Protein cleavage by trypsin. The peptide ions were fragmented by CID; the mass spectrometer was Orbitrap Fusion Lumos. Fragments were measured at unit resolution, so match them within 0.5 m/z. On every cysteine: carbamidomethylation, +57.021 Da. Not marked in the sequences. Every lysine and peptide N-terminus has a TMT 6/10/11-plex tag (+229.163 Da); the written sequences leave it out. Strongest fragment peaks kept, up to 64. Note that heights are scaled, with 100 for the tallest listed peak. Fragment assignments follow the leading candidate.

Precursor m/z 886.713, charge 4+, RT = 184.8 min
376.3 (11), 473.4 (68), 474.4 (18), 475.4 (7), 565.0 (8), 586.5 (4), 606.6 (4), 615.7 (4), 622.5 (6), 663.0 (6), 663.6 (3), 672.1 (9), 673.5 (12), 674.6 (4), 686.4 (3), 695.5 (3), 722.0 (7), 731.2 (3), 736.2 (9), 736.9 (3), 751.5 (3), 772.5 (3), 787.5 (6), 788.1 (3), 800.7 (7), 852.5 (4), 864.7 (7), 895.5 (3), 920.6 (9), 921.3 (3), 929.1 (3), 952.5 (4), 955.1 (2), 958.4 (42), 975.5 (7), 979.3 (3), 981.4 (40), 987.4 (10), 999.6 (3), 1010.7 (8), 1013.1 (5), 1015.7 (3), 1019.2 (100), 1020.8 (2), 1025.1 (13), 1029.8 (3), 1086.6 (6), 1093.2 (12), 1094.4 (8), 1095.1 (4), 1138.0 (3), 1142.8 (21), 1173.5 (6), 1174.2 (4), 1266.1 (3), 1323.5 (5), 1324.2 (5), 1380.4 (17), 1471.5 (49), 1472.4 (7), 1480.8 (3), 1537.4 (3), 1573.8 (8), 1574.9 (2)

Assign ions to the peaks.
- y2, 473.4
- b6-H2O, 981.4
- y8, 1142.8
- y2 M+1, 474.4
- y4, 673.5
- y1, 376.3
- b9²⁺, 672.1
- b10²⁺, 736.2
- y3, 586.5
- y4 M+1, 674.6
- b15²⁺, 1029.8
- b6, 999.6
- b14²⁺, 979.3

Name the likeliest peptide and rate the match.
EHENFLETIQEQQTTESAGQDLISIPK
Match confidence: very high

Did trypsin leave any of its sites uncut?
No missed sites.

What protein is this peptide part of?
DNA excision repair protein ERCC-5 (ERCC5, P28715), residues 610 to 636.